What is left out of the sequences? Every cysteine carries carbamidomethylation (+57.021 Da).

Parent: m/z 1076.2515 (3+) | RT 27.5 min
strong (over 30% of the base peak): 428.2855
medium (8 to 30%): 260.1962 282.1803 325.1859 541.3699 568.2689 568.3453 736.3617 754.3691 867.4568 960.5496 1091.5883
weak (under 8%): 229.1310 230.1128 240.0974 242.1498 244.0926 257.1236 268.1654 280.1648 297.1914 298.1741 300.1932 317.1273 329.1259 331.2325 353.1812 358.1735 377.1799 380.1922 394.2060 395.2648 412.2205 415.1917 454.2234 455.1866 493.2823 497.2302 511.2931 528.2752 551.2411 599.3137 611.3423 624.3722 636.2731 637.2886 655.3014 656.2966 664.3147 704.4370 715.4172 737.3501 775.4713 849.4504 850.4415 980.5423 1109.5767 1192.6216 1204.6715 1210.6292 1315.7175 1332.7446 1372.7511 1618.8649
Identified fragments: 260.1962 [y2 +IK]; 331.2325 [y3 +A]; 428.2855 [y4 +P]; 541.3699 [y5 +L]; 704.4370 [y6 +Y]; 775.4713 [y7 +A]; 960.5496 [y9 +GQ]; 1091.5883 [y10 +M]; 1204.6715 [y11 +I]; 1332.7446 [y12 +Q]; 1618.8649 [y15 +GTQ]; 244.0926 [b3 +AGD]; 455.1866 [b5 +PN]; 568.2689 [b6 +L]; 655.3014 [b7 +S]; 754.3691 [b8 +V]; 867.4568 [b9 +I]; 980.5423 [b10 +L]; 1109.5767 [b11 +E]; 1210.6292 [b12 +T]; 1315.7175 [y12-NH3]; 551.2411 [b6-NH3]; 637.2886 [b7-H2O]; 736.3617 [b8-H2O]; 737.3501 [b8-NH3]; 849.4504 [b9-H2O]; 1192.6216 [b12-H2O]; 229.1310 [int QQ-CO]; 230.1128 [int TQ]; 242.1498 [int QI]; 257.1236 [int QQ]; 282.1803 [int LPA]; 300.1932 [int LSV]; 317.1273 [int MGQ]; 325.1859 [int PNL]; 358.1735 [int TQQ]; 395.2648 [int LPAI]; 412.2205 [int PNLS]; 415.1917 [int GTQQ]; 624.3722 [int PNLSVI]
Peptide: AGDPNLSVILETLTALGTQQIMGQAYLPAIK, 0.99
Molecular formula: C144H240N36O45S | Precursor mass error: +0.2 ppm | Explained intensity: 81% | Bonds covered: 20 of 30

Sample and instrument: Digestion: trypsin. How were the spectra acquired? On Q Exactive, using HCD.